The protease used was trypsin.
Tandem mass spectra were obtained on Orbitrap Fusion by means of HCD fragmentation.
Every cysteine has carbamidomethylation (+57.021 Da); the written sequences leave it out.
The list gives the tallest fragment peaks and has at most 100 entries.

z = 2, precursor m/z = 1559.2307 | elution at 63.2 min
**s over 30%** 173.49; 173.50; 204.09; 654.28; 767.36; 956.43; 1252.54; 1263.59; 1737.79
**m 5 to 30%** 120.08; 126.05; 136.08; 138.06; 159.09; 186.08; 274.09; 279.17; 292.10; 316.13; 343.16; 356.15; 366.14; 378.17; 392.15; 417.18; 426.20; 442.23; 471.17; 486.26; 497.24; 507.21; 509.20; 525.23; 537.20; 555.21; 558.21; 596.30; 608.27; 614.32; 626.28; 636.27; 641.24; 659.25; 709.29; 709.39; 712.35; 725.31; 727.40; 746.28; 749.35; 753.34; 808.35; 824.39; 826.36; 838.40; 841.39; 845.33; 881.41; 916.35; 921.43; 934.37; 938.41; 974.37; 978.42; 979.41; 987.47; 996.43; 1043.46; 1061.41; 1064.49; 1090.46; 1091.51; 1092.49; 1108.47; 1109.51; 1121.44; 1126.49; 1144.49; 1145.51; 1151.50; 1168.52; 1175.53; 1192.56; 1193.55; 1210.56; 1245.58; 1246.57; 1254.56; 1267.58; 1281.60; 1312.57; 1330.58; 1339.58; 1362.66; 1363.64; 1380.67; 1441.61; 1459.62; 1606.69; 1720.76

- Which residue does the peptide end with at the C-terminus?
  That is leucine or isoleucine (L/I).

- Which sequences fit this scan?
  EFDYVINDLTAVPISTSPEEDSTWEFL (confident)

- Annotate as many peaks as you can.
  279.17 = y2, 1252.54 = y10, 1339.58 = y11, 1737.79 = y15, 392.15 = b3, 555.21 = b4, 654.28 = b5, 767.36 = b6, 881.41 = b7, 996.43 = b8, 1109.51 = b9, 1210.56 = b10, 1281.60 = b11, 1380.67 = b12, 537.20 = b4-H2O, 636.27 = b5-H2O, 749.35 = b6-H2O, 978.42 = b8-H2O, 979.41 = b8-NH3, 1091.51 = b9-H2O, 1092.49 = b9-NH3, 1192.56 = b10-H2O, 1193.55 = b10-NH3, 1263.59 = b11-H2O, 1362.66 = b12-H2O, 1363.64 = b12-NH3, 626.28 = a5, 343.16 = IND internal, 356.15 = PEE internal, 378.17 = DYV internal, 417.18 = TWE internal, 442.23 = VIND internal, 471.17 = PEED internal, 486.26 = PISTS internal, 525.23 = FDYV internal, 558.21 = PEEDS internal, 659.25 = PEEDST internal, 120.08 = F immonium, 136.08 = Y immonium, 159.09 = W immonium

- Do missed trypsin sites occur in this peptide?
  None present.

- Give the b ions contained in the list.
  b3, b4, b5, b6, b7, b8, b9, b10, b11 and b12.